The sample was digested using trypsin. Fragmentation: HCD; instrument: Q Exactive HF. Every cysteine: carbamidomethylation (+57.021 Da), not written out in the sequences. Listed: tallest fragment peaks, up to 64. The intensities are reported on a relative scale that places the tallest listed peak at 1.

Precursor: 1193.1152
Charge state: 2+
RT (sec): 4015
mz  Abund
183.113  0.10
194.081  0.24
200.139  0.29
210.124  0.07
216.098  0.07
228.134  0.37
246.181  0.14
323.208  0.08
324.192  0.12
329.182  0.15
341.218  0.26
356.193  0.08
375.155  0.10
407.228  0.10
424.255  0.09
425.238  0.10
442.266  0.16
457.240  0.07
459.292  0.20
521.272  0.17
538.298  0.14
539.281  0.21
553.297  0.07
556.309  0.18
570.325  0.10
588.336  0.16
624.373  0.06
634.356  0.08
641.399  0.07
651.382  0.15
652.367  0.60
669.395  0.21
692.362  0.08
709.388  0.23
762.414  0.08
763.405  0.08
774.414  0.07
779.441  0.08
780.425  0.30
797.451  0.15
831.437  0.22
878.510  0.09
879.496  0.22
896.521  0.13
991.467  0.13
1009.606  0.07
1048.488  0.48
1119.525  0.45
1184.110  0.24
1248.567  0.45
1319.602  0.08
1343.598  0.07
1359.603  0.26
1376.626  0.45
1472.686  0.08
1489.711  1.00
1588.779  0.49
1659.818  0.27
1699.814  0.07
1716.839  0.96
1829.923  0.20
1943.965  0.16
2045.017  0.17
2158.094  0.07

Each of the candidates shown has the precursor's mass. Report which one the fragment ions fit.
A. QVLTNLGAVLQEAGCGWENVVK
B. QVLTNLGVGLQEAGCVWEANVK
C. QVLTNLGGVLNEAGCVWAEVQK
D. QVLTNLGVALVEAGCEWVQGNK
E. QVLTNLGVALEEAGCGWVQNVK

A

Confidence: very strong
Peak labels:
ion	m/z
y2 +VK	246.181
y4 +NV	459.292
y5 +E	588.336
y6 +W	774.414
y7 +G	831.437
y8 +C	991.467
y9 +G	1048.488
y10 +A	1119.525
y11 +E	1248.567
y12 +Q	1376.626
y13 +L	1489.711
y14 +V	1588.779
y15 +A	1659.818
y16 +G	1716.839
y17 +L	1829.923
y18 +N	1943.965
y19 +T	2045.017
y20 +L	2158.094
b2 +QV	228.134
b3 +L	341.218
b4 +T	442.266
b5 +N	556.309
b6 +L	669.395
b8 +GA	797.451
b9 +V	896.521
b10 +L	1009.606
y5-H2O	570.325
y12-NH3	1359.603
y13-NH3	1472.686
y16-NH3	1699.814
b2-H2O	210.124
b3-H2O	323.208
b3-NH3	324.192
b4-H2O	424.255
b4-NH3	425.238
b5-H2O	538.298
b5-NH3	539.281
b6-H2O	651.382
b6-NH3	652.367
b7-NH3	709.388
b8-H2O	779.441
b8-NH3	780.425
b9-H2O	878.510
b9-NH3	879.496
a2	200.139
a6	641.399
prec-H2O++	1184.110
int. TN	216.098
int. LTN	329.182
int. NLGA	356.193